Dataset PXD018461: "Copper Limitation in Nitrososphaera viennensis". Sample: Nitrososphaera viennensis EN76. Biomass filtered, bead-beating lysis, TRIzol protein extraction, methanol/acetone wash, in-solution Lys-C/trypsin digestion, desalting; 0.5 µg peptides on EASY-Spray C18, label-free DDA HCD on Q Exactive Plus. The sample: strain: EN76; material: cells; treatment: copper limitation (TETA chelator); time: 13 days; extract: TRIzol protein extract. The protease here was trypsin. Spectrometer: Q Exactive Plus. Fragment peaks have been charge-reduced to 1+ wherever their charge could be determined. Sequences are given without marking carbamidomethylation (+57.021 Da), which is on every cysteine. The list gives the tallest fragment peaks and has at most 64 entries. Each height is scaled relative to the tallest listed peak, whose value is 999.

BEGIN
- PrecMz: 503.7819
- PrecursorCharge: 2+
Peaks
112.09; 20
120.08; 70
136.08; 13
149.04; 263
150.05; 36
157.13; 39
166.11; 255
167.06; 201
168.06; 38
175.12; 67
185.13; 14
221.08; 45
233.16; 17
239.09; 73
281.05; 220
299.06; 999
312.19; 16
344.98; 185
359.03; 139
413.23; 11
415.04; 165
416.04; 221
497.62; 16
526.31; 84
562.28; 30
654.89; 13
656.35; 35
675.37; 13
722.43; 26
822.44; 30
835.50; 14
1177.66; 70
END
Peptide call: ALFLGEAASK - 0.90
Modified residues: none | Precursor mass error: -0.2 ppm | Bond coverage: 3 of 9 | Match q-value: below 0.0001 | Protein: DNA-directed RNA polymerase subunit beta (rpoB, A0A060HG39) | Protein's organism: Nitrososphaera viennensis | Residues whose order the peaks leave open: A1-L2, G5-K10
Peak labels: imm(F) = 120.08, a2 = 157.13, b2 = 185.13, y6 = 562.28, y7 = 675.37, y8 = 822.44